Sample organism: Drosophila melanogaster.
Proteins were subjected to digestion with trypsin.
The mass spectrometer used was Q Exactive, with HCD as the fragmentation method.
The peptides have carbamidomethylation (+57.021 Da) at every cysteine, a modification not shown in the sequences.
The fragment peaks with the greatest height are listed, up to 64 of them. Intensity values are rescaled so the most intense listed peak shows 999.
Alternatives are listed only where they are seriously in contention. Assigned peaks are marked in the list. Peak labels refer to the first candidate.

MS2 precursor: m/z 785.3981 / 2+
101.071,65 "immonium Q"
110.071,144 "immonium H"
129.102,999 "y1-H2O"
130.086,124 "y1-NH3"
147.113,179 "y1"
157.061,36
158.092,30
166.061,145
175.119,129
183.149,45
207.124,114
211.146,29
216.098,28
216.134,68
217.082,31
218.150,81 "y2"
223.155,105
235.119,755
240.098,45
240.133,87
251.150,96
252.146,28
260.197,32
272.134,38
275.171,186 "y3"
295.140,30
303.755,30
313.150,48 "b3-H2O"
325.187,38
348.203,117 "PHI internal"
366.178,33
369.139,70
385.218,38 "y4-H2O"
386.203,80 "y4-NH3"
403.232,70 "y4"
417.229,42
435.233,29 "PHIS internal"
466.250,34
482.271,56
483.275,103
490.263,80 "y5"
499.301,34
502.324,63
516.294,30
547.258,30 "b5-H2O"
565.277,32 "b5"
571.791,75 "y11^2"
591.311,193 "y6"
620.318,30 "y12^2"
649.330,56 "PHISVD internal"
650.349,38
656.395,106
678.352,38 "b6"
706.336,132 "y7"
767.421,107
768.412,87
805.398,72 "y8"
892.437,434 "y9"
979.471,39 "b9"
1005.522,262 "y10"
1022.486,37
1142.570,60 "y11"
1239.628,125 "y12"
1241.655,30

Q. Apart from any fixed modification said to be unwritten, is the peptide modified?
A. Yes, report deamidation on N1.

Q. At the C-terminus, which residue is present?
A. Lysine, symbol K.

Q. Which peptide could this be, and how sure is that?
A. N(+0.98)SKPHISVDTSQGAK
Confidence: very high, 98%

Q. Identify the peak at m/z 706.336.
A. For m/z 706.336, the assignment is y7: the last 7 residues (DTSQGAK), charge 1+.